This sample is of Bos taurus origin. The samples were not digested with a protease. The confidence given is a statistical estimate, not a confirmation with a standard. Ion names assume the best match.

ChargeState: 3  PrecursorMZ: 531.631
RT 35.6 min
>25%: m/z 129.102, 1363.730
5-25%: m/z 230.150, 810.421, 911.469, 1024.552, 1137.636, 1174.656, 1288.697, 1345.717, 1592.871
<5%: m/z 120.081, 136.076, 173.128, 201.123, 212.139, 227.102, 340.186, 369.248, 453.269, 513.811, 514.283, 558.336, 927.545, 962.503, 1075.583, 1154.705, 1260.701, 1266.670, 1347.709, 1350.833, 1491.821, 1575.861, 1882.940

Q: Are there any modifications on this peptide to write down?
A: No.

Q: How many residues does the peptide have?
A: Number of residues: 14.

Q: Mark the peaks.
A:
212.14 b2-H2O+
227.10 internal PE
230.15 b2+
340.19 internal PEI
453.27 internal PEIL
558.34 y5+
810.42 y7+
911.47 y8+
1024.55 y9+
1137.64 y10+
1266.67 y11+
1345.72 y12-H2O+
1363.73 y12+
1491.82 y13+
1592.87 parent+

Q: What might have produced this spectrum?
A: TKPEILTHDRLVNG (confident)

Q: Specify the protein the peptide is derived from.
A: Mast/stem cell growth factor receptor Kit (KIT, P43481), residues 412 to 425 (not unique: other genes encoding it, 1).

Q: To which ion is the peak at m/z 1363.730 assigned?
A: At m/z 1363.730: y12+, corresponding to the last 12 residues (PEILTHDRLVNG), charge 1+.

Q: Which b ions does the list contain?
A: b2.